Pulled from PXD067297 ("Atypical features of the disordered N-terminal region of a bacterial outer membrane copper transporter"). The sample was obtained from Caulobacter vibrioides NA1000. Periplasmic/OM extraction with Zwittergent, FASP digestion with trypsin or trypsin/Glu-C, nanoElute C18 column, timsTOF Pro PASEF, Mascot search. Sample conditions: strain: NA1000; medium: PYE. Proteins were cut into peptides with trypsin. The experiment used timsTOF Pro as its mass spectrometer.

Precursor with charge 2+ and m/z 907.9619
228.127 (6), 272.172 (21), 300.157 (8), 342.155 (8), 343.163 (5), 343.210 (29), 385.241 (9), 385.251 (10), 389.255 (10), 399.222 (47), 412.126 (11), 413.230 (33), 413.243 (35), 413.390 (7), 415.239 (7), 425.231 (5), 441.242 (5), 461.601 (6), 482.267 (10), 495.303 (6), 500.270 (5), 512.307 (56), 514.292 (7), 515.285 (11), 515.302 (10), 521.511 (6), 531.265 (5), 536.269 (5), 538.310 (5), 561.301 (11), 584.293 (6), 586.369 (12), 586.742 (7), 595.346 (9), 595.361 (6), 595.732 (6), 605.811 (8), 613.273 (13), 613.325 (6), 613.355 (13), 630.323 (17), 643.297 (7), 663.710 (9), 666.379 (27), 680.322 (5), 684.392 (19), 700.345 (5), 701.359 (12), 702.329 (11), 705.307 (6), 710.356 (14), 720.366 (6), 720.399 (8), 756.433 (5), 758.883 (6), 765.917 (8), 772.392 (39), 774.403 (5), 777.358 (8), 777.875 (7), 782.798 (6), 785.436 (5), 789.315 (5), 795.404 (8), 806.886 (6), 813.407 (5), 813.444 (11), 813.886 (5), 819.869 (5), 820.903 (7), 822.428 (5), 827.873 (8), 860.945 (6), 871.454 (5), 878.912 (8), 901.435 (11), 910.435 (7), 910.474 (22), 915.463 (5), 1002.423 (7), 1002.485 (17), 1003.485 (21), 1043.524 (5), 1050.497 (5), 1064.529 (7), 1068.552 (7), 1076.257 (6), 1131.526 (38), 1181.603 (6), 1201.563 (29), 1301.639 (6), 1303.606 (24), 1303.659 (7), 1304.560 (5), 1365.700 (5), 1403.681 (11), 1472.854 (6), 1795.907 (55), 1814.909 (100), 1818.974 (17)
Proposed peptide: LADIVTAETEAADTAAPR
Estimated probability: 99%
Monoisotopic mass: 1813.9058 Da
Cleavages seen: 13 of 17
Marked peaks: 1814.909 precursor+ | 512.307 b(5)+ | 399.222 int ADIV | 772.392 y(8)+ | 1131.526 y(11)+ | 413.243 b(4)+ | 343.210 y(3)+ | 666.379 b(7)-H2O+ | 1303.606 y(13)+ | 272.172 y(2)+ | 684.392 b(7)+ | 630.323 y(6)+ | 1002.485 y(10)+ | 613.355 b(6)+ | 701.359 y(7)+ | 813.444 b(8)+ | 901.435 y(9)+ | 515.302 y(5)+ | 595.346 b(6)-H2O+ | 300.157 b(3)+ | 643.297 y(13)-H2O++ | 806.886 y(16)-H2O++ | 1043.524 b(10)+ | 785.436 a(8)+